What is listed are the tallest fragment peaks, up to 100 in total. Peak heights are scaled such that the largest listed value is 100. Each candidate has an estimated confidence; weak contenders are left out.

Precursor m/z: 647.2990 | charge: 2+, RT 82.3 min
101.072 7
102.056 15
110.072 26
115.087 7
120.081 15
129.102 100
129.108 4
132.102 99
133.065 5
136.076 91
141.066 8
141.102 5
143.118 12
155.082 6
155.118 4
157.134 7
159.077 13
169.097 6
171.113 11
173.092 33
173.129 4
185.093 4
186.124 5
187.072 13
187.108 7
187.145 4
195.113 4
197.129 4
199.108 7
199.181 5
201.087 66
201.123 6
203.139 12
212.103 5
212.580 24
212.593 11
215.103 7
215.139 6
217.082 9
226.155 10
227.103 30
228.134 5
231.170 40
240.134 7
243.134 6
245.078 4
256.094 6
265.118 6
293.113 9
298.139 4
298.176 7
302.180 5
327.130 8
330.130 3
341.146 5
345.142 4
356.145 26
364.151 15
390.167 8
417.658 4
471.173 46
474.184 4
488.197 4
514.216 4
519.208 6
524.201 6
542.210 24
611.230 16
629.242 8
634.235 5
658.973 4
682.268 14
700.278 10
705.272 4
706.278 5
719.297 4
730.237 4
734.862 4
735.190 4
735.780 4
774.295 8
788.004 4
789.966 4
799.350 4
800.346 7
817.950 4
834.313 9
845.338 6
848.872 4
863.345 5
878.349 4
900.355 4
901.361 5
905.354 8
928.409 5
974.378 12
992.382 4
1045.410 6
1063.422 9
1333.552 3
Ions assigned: 132.102 (y1), 231.170 (y2), 201.087 (b2), 364.151 (b3), 834.313 (b7), 905.354 (b8), 992.382 (b9), 1063.422 (b10), 974.378 (b9-H2O), 1045.410 (b10-H2O), 173.092 (a2), 345.142 (int DASA), 356.145 (int PEE), 390.167 (int EYP), 471.173 (int PEED), 519.208 (int EYPE), 542.210 (int PEEDA), 629.242 (int PEEDAS), 102.056 (Imm-E), 136.076 (Imm-Y)
Best candidate: AEYPEEDASAVL (confidence 99%)
Calculated monoisotopic mass: 1292.5772 Da
Precursor error: +4.8 ppm
Share of listed intensity explained: 45%
Bonds covered: 7 of 11
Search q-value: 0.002
Protein match: Katanin-interacting protein (KATNIP, O60303)
Species: Homo sapiens
Observed mass: 1292.583 Da
Order taken from the database: A1-E2, P4-D7

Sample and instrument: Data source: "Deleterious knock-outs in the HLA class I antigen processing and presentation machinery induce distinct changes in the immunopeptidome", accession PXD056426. The biological material was derived from Homo sapiens. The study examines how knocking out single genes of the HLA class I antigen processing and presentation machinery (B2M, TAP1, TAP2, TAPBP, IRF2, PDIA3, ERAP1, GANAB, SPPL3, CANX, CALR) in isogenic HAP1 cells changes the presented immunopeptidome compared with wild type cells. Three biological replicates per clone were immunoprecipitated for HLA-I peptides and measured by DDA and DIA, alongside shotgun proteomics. Sample conditions: strain: HAP1; material: cultured cells; extract: HLA class I immunopeptides (W6/32 immunoprecipitation). Note that the peptides were measured with no protease digestion. Acquired on Q Exactive HF with HCD.